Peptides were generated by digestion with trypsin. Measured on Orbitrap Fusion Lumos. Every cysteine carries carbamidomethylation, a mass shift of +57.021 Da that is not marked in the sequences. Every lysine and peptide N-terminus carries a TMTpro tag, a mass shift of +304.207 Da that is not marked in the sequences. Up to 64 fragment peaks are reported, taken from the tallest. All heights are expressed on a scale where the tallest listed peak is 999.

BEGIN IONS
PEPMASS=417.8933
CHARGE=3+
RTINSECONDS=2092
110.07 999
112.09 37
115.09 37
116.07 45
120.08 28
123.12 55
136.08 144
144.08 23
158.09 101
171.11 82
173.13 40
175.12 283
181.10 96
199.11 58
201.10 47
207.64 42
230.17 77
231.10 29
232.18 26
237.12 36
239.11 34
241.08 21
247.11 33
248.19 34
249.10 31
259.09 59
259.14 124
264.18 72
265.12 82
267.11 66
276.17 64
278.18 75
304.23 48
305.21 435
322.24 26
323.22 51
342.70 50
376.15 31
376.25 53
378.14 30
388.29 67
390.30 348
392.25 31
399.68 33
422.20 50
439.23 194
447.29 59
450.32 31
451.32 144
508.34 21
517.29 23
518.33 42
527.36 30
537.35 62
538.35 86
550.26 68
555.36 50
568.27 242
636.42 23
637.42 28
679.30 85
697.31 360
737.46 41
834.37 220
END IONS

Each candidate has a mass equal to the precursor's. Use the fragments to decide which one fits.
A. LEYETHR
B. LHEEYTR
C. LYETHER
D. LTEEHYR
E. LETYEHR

Best fit: B

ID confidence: 99%
Peak labels:
m/z 110.07: imm(H)
m/z 112.09: imm(R-NH3)
m/z 136.08: imm(Y)
m/z 158.09: y1-NH3
m/z 175.12: y1
m/z 231.10: int(EE-CO)
m/z 237.12: int(YT-CO)
m/z 239.11: int(HE-CO)
m/z 241.08: int(EE-H2O)
m/z 247.11: int(YT-H2O)
m/z 249.10: int(HE-H2O)
m/z 259.09: int(EE)
m/z 259.14: y2-NH3
m/z 265.12: int(YT)
m/z 267.11: int(HE)
m/z 276.17: y2
m/z 278.18: b2(2+)
m/z 305.21: cleaved tag
m/z 342.70: b3(2+)
m/z 390.30: a1
m/z 422.20: y3-NH3
m/z 439.23: y3
m/z 527.36: a2
m/z 537.35: b2-H2O
m/z 550.26: y4-H2O
m/z 555.36: b2
m/z 568.27: y4
m/z 679.30: y5-H2O
m/z 697.31: y5
m/z 834.37: y6